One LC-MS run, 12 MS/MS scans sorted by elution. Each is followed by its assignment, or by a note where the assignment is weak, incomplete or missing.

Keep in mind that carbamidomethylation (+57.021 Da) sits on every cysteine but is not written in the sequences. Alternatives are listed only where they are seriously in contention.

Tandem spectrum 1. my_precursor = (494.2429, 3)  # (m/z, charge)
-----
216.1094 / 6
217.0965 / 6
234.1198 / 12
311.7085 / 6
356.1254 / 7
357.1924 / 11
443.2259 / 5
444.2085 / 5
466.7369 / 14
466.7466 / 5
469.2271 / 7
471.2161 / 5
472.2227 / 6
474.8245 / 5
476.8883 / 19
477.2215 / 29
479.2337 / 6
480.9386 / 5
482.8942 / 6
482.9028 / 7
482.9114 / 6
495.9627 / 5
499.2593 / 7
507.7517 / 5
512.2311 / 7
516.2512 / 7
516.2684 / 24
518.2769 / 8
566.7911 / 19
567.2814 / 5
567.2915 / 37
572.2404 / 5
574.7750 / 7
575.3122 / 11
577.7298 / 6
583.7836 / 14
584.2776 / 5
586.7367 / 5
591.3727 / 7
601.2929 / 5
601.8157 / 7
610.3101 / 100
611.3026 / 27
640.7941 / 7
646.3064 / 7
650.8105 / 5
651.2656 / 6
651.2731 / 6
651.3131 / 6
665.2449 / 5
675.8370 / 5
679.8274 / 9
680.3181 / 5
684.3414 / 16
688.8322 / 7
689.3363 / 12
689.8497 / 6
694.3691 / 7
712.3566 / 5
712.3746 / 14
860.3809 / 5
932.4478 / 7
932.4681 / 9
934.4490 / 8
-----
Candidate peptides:
* NFSTVGYHGENKK	99%
Mods: none
Error: -2.5 ppm
Species: Candidatus Lokiarchaeum
Stretches of unproven order: N1-F2, G6-Y7, G9-K13
Peaks accounted for: y11++ 610.3101, y9++ 516.2684, y10++ 566.7911, y8++ 466.7369, y6 712.3746, a2 234.1198, y5 575.3122, y8 932.4681, y6-H2O 694.3691, y11-H2O++ 601.2929, y9-NH3++ 507.7517

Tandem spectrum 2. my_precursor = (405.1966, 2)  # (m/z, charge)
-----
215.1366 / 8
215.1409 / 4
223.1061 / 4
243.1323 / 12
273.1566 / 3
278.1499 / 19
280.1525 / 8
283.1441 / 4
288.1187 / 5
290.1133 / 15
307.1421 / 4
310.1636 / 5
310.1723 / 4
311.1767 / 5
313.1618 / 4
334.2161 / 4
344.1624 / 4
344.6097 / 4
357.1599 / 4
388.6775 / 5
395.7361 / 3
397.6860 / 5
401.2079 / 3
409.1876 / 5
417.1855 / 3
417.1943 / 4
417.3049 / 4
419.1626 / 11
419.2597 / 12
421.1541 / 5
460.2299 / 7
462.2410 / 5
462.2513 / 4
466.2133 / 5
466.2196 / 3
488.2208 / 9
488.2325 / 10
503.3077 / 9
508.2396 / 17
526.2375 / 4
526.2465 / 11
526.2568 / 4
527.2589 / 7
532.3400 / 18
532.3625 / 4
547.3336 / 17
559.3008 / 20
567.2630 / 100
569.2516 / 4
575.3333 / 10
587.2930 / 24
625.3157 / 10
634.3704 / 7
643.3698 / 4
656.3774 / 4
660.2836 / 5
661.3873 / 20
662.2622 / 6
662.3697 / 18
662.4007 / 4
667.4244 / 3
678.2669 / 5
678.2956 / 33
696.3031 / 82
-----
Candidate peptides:
* IETGMMK	99%
Mods: none
Error: -4.5 ppm
Species: Candidatus Lokiarchaeum
Stretches of unproven order: M6-K7
Peaks accounted for: y5 567.2630, y6 696.3031, y6-H2O 678.2956, y2 278.1499, TGM internal 290.1133, b2 243.1323, y4 466.2133, y3 409.1876, TGMM internal 421.1541, ETG internal 288.1187, a2 215.1409, b4 401.2079

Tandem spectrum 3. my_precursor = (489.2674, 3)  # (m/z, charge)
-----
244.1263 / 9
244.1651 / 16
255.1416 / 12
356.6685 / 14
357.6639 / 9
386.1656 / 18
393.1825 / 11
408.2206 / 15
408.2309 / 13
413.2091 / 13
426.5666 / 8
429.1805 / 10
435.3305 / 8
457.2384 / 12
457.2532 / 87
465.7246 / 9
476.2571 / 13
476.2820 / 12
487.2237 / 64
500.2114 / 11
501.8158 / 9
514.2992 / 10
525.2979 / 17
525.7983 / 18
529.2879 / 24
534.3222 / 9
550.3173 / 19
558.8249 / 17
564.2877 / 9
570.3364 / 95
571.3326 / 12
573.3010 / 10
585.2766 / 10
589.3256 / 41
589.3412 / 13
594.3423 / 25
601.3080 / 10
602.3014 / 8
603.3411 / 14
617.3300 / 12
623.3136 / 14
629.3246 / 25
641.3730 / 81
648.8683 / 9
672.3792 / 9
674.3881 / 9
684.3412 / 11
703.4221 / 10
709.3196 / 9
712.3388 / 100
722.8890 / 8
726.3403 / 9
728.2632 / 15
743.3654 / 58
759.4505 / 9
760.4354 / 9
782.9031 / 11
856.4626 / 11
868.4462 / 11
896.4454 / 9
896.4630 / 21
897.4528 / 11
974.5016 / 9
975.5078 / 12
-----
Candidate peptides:
* TRNDPQIAIGAGPR	90%
Mods: none
Error: +0.4 ppm
Species: Candidatus Lokiarchaeum
Stretches of unproven order: T1-D4, P5-Q6, G10-R14
Peaks accounted for: b6 712.3388, y6 570.3364, y5 457.2532, y7 641.3730, b4 487.2237, b8 896.4630, b6++ 356.6685, b7++ 413.2091, y2-NH3 255.1416, a6 684.3412

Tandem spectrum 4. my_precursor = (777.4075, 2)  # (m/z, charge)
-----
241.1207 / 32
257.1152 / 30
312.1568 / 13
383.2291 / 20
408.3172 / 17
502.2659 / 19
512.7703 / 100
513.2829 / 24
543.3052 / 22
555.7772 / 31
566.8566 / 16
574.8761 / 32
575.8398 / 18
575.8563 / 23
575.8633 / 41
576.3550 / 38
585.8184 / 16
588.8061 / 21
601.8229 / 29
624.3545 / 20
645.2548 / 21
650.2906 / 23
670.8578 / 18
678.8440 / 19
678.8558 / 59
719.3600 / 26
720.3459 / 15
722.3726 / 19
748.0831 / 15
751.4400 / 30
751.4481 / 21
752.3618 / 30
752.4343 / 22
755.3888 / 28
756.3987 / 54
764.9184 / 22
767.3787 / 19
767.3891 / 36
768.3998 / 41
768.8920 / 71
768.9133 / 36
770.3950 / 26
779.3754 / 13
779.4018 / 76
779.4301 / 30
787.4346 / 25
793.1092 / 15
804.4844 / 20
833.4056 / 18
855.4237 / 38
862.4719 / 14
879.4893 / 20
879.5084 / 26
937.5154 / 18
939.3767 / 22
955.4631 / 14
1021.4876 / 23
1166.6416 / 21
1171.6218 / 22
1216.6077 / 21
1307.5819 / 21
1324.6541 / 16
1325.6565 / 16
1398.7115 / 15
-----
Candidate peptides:
* VISTETRPFYQGR	60%
Peaks accounted for: y8++ 512.7703, precursor-NH3++ 768.8920, precursor-H2O++ 768.3998, y12-NH3++ 719.3600, b7-NH3 770.3950, b7 787.4346, b10-H2O++ 588.8061, b4-H2O 383.2291, y6 767.3787, y11-NH3 1324.6541, y11-NH3 iso1 1325.6565

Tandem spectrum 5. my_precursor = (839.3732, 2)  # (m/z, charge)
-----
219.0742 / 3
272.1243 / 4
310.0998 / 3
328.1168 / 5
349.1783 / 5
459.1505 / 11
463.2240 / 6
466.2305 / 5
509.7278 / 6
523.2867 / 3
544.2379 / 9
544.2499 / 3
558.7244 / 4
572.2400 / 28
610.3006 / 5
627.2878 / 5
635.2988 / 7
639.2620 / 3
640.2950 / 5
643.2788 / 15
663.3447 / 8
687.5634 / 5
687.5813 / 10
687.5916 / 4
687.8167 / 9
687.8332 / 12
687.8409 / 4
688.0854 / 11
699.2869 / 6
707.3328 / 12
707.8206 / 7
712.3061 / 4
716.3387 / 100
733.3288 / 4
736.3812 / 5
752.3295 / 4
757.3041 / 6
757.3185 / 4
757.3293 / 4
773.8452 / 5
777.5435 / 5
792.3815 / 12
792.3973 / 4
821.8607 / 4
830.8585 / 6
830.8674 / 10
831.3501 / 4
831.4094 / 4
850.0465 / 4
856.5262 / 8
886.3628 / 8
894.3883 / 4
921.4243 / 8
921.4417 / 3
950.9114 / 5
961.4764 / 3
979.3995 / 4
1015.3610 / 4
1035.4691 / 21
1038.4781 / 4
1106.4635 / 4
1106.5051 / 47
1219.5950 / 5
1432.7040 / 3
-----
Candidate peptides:
* MDPDIANEESINSSR	99%
Mods: none
Error: +0.4 ppm
Species: Candidatus Lokiarchaeum
Stretches of unproven order: P3-D4, S10-I11, S13-R15
Peaks accounted for: y13++ 716.3387, y10 1106.5051, b5 572.2400, y9 1035.4691, b6 643.2788, y7 792.3815, y13-H2O++ 707.3328, b4 459.1505, y6 663.3447, y8 921.4243, b8 886.3628, y13-NH3++ 707.8206, y9-NH3++ 509.7278, y4 463.2240, precursor-NH3++ 830.8585, PDIANE internal 640.2950, y14++ 773.8452, y11 1219.5950, y3 349.1783, y11++ 610.3006, b7 757.3185

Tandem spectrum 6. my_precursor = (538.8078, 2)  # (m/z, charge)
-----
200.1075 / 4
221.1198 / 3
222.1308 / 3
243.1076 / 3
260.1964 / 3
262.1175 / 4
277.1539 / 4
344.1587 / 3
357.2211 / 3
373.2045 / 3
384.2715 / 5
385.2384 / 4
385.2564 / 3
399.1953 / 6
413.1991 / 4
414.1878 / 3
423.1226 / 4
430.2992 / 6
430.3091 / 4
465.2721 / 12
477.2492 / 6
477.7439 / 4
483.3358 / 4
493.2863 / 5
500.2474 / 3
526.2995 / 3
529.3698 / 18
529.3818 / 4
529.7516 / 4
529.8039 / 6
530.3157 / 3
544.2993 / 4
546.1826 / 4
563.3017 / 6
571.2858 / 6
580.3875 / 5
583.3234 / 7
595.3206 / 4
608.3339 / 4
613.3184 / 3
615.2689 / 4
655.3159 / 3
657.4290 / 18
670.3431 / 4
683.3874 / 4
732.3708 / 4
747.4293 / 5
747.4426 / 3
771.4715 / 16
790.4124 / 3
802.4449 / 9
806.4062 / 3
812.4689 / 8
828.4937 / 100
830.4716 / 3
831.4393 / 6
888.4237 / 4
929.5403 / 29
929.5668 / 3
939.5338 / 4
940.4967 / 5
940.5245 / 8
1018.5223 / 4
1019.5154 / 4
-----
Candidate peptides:
* FTGNQVAVLK	99%
Mods: none
Error: -1.4 ppm
Species: Candidatus Lokiarchaeum
Stretches of unproven order: A7-V8, L9-K10
Peaks accounted for: y8 828.4937, y9 929.5403, y5 529.3698, y6 657.4290, y7 771.4715, y9++ 465.2721, y4 430.2992, GNQV internal 399.1953, precursor-H2O++ 529.8039, NQ internal 243.1076, y2 260.1964

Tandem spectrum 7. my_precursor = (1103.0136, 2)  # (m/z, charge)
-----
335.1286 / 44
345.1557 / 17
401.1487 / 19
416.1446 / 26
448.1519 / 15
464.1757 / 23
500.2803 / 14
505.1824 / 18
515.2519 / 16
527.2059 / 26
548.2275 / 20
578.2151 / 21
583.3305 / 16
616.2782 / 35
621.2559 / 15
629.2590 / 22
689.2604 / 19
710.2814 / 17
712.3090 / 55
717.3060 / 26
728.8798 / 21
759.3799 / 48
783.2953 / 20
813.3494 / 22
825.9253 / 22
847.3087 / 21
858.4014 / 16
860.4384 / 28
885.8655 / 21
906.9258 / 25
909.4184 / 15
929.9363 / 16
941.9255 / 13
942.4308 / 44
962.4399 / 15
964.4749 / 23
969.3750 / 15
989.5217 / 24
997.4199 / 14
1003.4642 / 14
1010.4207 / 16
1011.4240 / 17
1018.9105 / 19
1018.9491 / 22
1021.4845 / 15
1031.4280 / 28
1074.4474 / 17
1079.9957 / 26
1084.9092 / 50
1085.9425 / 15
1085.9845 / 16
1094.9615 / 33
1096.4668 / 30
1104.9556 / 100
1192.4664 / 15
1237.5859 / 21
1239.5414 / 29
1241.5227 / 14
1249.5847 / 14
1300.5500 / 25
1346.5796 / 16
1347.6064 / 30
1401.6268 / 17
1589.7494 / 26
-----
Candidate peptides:
* CNDLIEIGAQACTSPEEVAK	60%
Peaks accounted for: y7 759.3799, b5 616.2782, y13 1347.6064, y8 860.4384, y15 1589.7494, b7 858.4014

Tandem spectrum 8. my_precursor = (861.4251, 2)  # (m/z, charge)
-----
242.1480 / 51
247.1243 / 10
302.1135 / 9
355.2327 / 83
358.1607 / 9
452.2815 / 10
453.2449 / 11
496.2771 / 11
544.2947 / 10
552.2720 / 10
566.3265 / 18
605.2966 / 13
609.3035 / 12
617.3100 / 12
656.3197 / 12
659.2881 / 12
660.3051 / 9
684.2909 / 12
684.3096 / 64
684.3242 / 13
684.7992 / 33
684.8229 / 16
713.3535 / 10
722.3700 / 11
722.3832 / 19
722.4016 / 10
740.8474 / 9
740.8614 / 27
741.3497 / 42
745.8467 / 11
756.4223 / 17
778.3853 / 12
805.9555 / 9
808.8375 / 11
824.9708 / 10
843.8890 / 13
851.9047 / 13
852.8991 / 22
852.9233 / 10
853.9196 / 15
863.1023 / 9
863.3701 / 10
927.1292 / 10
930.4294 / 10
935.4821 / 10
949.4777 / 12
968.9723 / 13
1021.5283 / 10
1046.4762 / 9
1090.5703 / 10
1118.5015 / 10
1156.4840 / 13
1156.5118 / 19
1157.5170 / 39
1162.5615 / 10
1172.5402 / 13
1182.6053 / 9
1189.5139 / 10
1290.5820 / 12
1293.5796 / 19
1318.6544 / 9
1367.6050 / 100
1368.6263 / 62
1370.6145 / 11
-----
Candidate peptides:
* IQLPNPETYNFEEK	90%
Mods: none
Error: +2.8 ppm
Species: Candidatus Lokiarchaeum
Stretches of unproven order: I1-Q2, P6-E7, T8-N10, F11-K14
Peaks accounted for: y11 1367.6050, b3 355.2327, y11++ 684.3096, b2 242.1480, precursor-NH3++ 852.8991, y9 1156.5118, b5 566.3265, QLPN internal 453.2449, y4 552.2720, y7 930.4294, b4 452.2815, y12++ 740.8474

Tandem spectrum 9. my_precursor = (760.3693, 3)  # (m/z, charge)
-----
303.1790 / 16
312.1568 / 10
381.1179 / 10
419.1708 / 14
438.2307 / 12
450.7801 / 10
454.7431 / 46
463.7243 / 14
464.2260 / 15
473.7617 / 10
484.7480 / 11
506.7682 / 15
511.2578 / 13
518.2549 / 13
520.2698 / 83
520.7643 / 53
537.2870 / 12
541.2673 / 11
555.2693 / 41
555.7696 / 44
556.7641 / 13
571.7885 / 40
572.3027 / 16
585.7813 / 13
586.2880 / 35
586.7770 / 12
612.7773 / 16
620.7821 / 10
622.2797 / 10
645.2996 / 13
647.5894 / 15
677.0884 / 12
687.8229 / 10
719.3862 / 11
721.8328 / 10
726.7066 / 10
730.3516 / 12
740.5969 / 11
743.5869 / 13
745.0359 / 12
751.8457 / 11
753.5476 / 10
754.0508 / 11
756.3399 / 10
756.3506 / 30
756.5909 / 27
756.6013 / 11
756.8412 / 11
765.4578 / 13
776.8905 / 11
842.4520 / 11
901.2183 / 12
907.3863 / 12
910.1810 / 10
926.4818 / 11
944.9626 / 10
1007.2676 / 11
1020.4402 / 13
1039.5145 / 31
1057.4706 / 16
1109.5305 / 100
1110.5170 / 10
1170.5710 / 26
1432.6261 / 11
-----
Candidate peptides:
* HTKDELIAMMPEYDAM(ox)IVR	90%
Mods: oxidation on M16
Error: +2.8 ppm
Species: Candidatus Lokiarchaeum
Stretches of unproven order: H1-I7, P11-D14, A15-R19
Peaks accounted for: y9 1109.5305, b9++ 520.2698, b8++ 454.7431, y9++ iso1 555.7696, y9++ 555.2693, b9 1039.5145, b10 1170.5710, y5++ 303.1790, b4-H2O 464.2260, b10++ 585.7813, b9-H2O++ 511.2578, y10++ 620.7821, y12++ 721.8328

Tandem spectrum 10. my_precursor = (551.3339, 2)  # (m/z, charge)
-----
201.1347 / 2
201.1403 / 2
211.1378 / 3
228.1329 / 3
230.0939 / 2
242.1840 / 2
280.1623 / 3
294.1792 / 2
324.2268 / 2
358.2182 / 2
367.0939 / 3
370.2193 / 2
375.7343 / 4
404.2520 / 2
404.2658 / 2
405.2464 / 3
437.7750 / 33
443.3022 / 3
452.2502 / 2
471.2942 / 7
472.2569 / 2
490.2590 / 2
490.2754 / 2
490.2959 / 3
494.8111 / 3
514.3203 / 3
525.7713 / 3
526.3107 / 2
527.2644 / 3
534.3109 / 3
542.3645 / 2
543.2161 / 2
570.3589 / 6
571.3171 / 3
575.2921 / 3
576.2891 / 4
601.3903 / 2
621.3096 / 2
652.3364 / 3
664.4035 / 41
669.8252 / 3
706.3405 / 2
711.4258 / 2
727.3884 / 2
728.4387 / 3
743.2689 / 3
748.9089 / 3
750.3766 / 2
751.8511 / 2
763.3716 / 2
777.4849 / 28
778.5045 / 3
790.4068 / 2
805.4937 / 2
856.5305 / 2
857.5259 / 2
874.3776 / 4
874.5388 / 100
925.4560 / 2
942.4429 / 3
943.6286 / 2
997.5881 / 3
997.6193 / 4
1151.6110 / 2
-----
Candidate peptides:
* NLPILFVGTK	90%
Mods: none
Error: -5.6 ppm
Species: Candidatus Lokiarchaeum
Stretches of unproven order: N1-L2, L5-F6, V7-K10
Peaks accounted for: y8 874.5388, y6 664.4035, y8++ 437.7750, y7 777.4849, PILF internal 471.2942, b2 228.1329, y8-NH3 857.5259, y4 404.2520, y8-H2O 856.5305, LPI internal 324.2268

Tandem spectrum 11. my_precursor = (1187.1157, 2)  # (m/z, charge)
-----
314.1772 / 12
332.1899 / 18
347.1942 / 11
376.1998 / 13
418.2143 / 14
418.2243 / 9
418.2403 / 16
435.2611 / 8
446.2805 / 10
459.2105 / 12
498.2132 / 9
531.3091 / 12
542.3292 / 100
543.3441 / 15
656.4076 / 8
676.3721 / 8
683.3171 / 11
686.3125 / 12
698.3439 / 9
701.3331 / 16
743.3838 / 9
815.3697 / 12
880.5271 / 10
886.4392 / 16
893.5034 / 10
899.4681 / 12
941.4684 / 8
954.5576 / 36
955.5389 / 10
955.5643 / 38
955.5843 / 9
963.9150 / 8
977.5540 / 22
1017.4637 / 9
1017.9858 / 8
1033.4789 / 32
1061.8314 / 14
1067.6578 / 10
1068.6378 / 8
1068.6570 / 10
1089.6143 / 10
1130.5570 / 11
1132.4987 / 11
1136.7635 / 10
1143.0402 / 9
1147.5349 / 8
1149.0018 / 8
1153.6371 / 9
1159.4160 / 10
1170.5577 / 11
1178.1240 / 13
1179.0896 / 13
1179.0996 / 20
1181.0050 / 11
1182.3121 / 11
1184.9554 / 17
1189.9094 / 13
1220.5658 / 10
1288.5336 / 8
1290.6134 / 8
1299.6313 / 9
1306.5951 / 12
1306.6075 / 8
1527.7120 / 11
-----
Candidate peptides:
* IDTEELNAFDGTLPTTIPIANK	90%
Mods: none
Error: +2.4 ppm
Species: Candidatus Lokiarchaeum
Stretches of unproven order: D2-E4, A8-F9, D10-T12, P14-I17, P18-I19, A20-K22
Peaks accounted for: y5 542.3292, y9 iso1 955.5643, y9 954.5576, b9 1033.4789, y3 332.1899, b6 701.3331, precursor-H2O++ 1178.1240, b4 459.2105, b7 815.3697, b12 1306.5951, y21++ 1130.5570, b6-H2O 683.3171, y10 iso1 1068.6570, y17++ 893.5034, y10 1067.6578

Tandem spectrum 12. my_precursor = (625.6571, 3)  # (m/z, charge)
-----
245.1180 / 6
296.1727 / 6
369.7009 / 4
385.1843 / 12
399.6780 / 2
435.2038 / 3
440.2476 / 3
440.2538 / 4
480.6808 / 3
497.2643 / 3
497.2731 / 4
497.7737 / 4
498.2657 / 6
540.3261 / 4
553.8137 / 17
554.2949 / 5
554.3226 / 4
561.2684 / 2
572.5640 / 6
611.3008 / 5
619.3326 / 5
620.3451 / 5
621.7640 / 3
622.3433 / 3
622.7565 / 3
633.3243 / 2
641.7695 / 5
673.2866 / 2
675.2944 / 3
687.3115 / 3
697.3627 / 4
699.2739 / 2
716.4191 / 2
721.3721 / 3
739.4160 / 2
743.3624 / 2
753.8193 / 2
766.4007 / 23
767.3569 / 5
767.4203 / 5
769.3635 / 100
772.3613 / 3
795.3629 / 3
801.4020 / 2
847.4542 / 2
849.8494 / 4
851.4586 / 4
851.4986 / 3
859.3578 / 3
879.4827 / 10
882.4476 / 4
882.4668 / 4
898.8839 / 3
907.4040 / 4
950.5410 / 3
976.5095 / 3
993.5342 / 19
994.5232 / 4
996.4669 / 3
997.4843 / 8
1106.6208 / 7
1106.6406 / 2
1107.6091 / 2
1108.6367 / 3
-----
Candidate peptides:
* ARPFFFINLPGYNYR	90%
Mods: none
Error: -7.1 ppm
Species: Candidatus Lokiarchaeum
Stretches of unproven order: A1-F5, P10-R15
Peaks accounted for: y6 769.3635, b6 766.4007, b8 993.5342, b9++ 553.8137, y6++ 385.1843, b7 879.4827, b9 1106.6208, b5 619.3326, y7 882.4476, b8++ iso1 497.7737, b8++ 497.2731, b7++ 440.2476, y3-NH3 435.2038, a7 851.4986, b8-NH3 976.5095, b11-NH3++ 622.3433

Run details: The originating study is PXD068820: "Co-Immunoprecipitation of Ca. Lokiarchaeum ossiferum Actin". Source species: Candidatus Lokiarchaeum ossiferum. The sample: material: formaldehyde-crosslinked cell lysate; treatment: anti-Lokiactin antibody pull-down; extract: immunoprecipitation, on-bead digest. Peptides were produced with trypsin as the protease. Acquired on timsTOF HT.